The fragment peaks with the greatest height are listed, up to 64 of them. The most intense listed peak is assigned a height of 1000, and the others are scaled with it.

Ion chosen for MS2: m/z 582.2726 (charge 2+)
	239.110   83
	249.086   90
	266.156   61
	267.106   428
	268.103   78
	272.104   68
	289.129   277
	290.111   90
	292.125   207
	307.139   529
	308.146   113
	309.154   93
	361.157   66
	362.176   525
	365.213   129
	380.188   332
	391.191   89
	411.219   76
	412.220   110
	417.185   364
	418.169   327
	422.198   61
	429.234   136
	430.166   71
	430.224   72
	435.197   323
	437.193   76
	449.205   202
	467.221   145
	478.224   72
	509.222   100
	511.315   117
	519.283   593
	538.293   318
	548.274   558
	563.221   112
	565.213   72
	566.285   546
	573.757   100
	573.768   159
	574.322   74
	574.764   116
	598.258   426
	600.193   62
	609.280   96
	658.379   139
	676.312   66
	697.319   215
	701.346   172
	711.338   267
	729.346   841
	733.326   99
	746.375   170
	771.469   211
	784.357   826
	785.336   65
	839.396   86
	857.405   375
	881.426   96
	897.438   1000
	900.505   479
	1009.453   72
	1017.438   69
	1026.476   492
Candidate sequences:
1. HEISVYQC(cam)K - 99%
Modifications: carbamidomethylation on C8; Chemical formula: C50H78N14O16S; Precursor error: -11.5 ppm; Share of listed intensity explained: 71%; Cleavages seen: 8 of 8; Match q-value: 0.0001; Neutral mass: 1162.531 Da; Cleavage: one end was not made by the enzyme
Marked peaks:
307.14  y2
435.20  y3
598.26  y4
697.32  y5
784.36  y6
897.44  y7
1026.48  y8
267.11  b2
380.19  b3
467.22  b4
566.29  b5
729.35  b6
857.41  b7
1017.44  b8
509.22  b8^2
289.13  y2-H2O
290.11  y2-NH3
417.19  y3-H2O
418.17  y3-NH3
1009.45  y8-NH3
362.18  b3-H2O
449.21  b4-H2O
548.27  b5-H2O
711.34  b6-H2O
839.40  b7-H2O
239.11  a2
538.29  a5
573.77  prec-NH3^2
292.13  YQ internal
391.19  VYQ internal
478.22  SVYQ internal

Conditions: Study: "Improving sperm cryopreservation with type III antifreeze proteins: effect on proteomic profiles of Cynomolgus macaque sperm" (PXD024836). Recorded for this sample: organism: Macaca fascicularis; material: sperm. Digestion: trypsin. Acquisition was done on timsTOF Pro.